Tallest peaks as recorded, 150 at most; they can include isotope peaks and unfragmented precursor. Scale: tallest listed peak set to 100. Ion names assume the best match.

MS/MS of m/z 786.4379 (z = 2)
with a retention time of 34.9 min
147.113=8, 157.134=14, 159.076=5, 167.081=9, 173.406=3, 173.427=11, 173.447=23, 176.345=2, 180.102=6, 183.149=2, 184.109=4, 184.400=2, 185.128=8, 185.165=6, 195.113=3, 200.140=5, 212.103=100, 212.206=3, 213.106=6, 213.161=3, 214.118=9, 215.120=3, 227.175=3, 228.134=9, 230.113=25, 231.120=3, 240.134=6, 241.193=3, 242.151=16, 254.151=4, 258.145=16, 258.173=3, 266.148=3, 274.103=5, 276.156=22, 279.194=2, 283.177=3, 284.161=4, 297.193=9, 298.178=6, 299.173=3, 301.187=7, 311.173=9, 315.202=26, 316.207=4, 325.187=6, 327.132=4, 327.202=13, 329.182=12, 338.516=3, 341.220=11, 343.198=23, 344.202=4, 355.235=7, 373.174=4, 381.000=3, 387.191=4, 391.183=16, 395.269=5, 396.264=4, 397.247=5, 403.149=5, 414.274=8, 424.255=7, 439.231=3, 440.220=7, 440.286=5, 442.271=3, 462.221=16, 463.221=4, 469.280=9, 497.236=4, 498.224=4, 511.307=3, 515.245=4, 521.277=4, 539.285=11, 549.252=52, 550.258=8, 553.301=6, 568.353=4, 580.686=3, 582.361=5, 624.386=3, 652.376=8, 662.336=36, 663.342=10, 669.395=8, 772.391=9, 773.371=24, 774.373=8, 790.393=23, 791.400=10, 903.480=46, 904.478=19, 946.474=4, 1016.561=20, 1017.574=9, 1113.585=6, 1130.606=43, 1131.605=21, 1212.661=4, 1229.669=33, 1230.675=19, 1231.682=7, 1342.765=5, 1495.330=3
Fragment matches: 147.113 -> y1 +K, 276.156 -> y2 +E, 391.183 -> y3 +D, 462.221 -> y4 +A, 549.252 -> y5 +S, 662.336 -> y6 +L, 790.393 -> y7 +Q, 903.480 -> y8 +L, 1016.561 -> y9 +L, 1130.606 -> y10 +N, 1229.669 -> y11 +V, 1342.765 -> y12 +I, 159.076 -> b2 +GT, 230.113 -> b3 +A, 343.198 -> b4 +I, 442.271 -> b5 +V, 669.395 -> b7 +NL, 258.145 -> y2-H2O, 373.174 -> y3-H2O, 772.391 -> y7-H2O, 773.371 -> y7-NH3, 387.191 -> y7-NH3++, 1113.585 -> y10-NH3, 1212.661 -> y11-NH3, 212.103 -> b3-H2O, 325.187 -> b4-H2O, 424.255 -> b5-H2O, 539.285 -> b6-NH3, 315.202 -> a4, 414.274 -> a5, 157.134 -> int AI-CO, 185.128 -> int AI, 185.165 -> int IV-CO, 200.140 -> int NL-CO, 213.161 -> int IV, 214.118 -> int VN, 227.175 -> int LL, 228.134 -> int NL, 242.151 -> int LQ, 274.103 -> int SAD, 311.173 -> int QLS-H2O, 327.202 -> int IVN, 329.182 -> int QLS, 341.220 -> int NLL, 355.235 -> int LLQ, 403.149 -> int SADE, 440.286 -> int IVNL, 469.280 -> int NLLQ, 213.106 -> b3-H2O isotope, 215.120 -> int VN isotope, 316.207 -> a4 isotope, 344.202 -> b4 isotope, 463.221 -> y4 isotope, 550.258 -> y5 isotope, 663.342 -> y6 isotope, 774.373 -> y7-NH3 isotope, 791.400 -> y7 isotope, 904.478 -> y8 isotope, 1131.605 -> y10 isotope, 1230.675 -> y11 isotope, 1231.682 -> y11 2nd isotope
Proposed sequence: GTAIVNLLQLSADEK
Est. probability: 0.99
Also possible: -
Elemental formula: C68H118N18O24
Calculated monoisotopic mass: 1570.8566 Da
Mass error: +2.9 ppm
Intensity explained: 80%
Source protein: DNA gyrase subunit A (gyrA, Q18C90)
Protein's organism: Clostridioides difficile
Observed mass: 1570.861 Da

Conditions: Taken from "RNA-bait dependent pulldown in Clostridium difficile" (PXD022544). Sample organism: Clostridioides difficile 630. Experimental condition: strain: 630; material: cell lysate; extract: RNA-bait pull-down eluate (streptavidin beads). Cleaved with trypsin. The spectra come from Orbitrap Fusion, and fragmentation was by HCD.